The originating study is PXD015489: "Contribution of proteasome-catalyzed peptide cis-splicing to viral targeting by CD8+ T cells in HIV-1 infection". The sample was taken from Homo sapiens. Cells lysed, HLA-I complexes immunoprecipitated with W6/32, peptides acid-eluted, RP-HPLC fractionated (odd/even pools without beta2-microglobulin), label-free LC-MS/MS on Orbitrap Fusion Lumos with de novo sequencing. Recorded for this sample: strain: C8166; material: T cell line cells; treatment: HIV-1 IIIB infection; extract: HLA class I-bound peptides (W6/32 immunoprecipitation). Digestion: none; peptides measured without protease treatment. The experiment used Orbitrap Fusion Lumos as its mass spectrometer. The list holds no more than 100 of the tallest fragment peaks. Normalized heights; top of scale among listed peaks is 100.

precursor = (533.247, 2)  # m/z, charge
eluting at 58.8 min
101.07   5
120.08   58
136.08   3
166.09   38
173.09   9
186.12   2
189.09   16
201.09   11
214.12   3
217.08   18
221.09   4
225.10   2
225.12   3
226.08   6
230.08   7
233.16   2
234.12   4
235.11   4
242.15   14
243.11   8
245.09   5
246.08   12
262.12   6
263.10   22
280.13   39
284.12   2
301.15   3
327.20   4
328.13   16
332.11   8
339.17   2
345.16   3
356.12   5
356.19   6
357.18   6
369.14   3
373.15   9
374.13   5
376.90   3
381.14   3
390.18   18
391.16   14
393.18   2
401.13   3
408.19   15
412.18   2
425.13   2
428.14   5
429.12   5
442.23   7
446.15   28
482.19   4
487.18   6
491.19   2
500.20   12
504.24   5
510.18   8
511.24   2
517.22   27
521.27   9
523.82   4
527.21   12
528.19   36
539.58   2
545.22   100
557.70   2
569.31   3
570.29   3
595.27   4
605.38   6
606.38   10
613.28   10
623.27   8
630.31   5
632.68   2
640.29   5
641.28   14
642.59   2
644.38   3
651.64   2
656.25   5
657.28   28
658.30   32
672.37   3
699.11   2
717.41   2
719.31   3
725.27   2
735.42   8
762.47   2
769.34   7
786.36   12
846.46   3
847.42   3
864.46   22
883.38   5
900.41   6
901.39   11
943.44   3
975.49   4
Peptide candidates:
- SEDNVIQNF	99%
Elemental formula: C45H68N12O18
Calculated mass: 1064.4775 Da
Bond coverage: 7 of 8
Source protein: Zinc finger protein 292 (ZNF292, O60281)
Position in protein: 1747-1755
Protein's organism: Homo sapiens
Precursor neutral mass: 1064.479 Da
Annotated peaks: 101.07 is Q immonium; 120.08 is F immonium; 166.09 is y1; 186.12 is int NV-CO; 189.09 is a2; 214.12 is int NV; 217.08 is b2; 230.08 is int DN; 242.15 is int IQ; 243.11 is int QN; 262.12 is y2-H2O; 263.10 is y2-NH3; 280.13 is y2; 327.20 is int NVI; 332.11 is b3; 356.19 is int IQN; 390.18 is y3-H2O; 391.16 is y3-NH3; 408.19 is y3; 428.14 is b4-H2O; 429.12 is b4-NH3; 442.23 is int DNVI; 446.15 is b4; 504.24 is y4-NH3; 517.22 is a5; 521.27 is y4; 527.21 is b5-H2O; 528.19 is b5-NH3; 545.22 is b5; 630.31 is a6; 640.29 is b6-H2O; 641.28 is b6-NH3; 658.30 is b6; 769.34 is b7-NH3; 786.36 is b7; 883.38 is b8-NH3; 900.41 is b8